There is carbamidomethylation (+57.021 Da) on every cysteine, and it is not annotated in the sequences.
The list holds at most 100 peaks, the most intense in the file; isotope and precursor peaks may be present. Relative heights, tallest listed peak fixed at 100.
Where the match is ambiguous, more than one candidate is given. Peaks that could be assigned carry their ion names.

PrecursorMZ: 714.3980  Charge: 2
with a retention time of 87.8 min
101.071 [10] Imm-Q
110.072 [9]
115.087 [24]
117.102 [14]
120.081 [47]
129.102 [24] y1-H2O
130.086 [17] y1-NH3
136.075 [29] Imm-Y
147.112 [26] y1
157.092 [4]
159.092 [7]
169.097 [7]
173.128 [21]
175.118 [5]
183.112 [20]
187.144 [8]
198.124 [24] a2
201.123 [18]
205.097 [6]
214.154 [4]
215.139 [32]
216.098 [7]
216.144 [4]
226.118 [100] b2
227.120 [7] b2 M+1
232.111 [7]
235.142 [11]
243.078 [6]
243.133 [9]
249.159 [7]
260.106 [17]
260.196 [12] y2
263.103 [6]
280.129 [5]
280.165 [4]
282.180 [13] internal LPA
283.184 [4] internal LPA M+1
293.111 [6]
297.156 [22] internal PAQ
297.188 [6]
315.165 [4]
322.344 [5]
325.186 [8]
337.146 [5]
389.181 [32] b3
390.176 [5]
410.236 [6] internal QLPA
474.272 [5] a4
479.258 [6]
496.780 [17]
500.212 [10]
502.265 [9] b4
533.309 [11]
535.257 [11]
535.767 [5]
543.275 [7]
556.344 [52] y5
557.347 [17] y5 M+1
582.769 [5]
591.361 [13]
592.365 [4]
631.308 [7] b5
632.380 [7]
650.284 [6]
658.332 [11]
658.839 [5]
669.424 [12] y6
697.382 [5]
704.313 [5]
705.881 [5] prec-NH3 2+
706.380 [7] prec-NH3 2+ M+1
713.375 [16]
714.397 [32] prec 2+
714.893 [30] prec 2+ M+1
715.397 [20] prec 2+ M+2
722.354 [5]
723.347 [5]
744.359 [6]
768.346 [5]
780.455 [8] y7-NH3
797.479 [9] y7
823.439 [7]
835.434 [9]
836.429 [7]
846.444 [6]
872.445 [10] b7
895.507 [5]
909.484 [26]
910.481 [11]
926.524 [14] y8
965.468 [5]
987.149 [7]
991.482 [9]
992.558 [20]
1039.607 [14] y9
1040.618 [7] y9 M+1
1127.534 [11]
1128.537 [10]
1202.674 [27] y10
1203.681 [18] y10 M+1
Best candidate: PQYLEQLPAQLK
Certainty: 99%
Mods: none; Molecular formula: C66H106N16O19; Error: -0.4 ppm; Intensity explained: 50%; From protein: Glutathione S-transferase Mu 5 (Gstm5, P48774); Protein positions: 128-139; Species: Mus musculus; Neutral mass: 1426.781 Da

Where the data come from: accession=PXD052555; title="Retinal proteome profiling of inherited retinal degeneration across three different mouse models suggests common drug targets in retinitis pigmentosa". Taxonomy: Mus musculus. Retinal proteomes of inherited retinal degeneration mouse models were compared with age- and sex-matched wild-type mice to find shared disease pathways and possible drug targets in retinitis pigmentosa. This set holds the rd10 cohort reared in darkness to postnatal day 28, then moved to cyclic light and sampled at postnatal day 38, with 6 rd10 and 6 wild-type retinas analysed by data-dependent acquisition. Cleaved with trypsin. Acquisition: HCD on Q Exactive.